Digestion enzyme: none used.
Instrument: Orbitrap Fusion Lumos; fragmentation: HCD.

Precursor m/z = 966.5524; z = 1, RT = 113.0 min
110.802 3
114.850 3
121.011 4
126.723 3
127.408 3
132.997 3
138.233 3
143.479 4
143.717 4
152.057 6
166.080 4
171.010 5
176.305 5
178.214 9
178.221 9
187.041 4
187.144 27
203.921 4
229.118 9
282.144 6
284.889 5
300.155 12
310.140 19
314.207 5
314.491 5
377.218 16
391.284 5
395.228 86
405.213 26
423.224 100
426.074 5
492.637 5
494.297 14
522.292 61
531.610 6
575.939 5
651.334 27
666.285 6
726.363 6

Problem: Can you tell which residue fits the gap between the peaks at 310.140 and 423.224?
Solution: Observed 113.084, residue mass 113.084, matched to leucine or isoleucine (L/I).

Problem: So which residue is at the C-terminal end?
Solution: Residue: leucine or isoleucine (L/I).

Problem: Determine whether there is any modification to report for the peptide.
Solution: Yes, record cyclisation to pyroglutamate on the N-terminus.

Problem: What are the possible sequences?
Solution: [-17.0265]-QPTIVEALL
P(correct): 98%

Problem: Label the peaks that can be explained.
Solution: 229.12 -> int VE, 282.14 -> a_3, 300.16 -> int VEA, 310.14 -> b_3, 314.21 -> int TIV, 395.23 -> a_4, 405.21 -> b_4-18, 423.22 -> b_4, 494.30 -> a_5, 522.29 -> b_5, 651.33 -> b_6

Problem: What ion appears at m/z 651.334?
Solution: The identity of the m/z 651.334 peak is b_6: the first 6 residues (QPTIVE), charge 1+.

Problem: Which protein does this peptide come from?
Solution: Serine/threonine-protein kinase Nek8 (NEK8, Q86SG6), residues 433 to 441.

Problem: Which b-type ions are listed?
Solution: b3, b4, b5 and b6.

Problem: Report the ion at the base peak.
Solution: m/z 423.224 is assigned as b_4, that is, the first 4 residues (QPTI), charge 1+.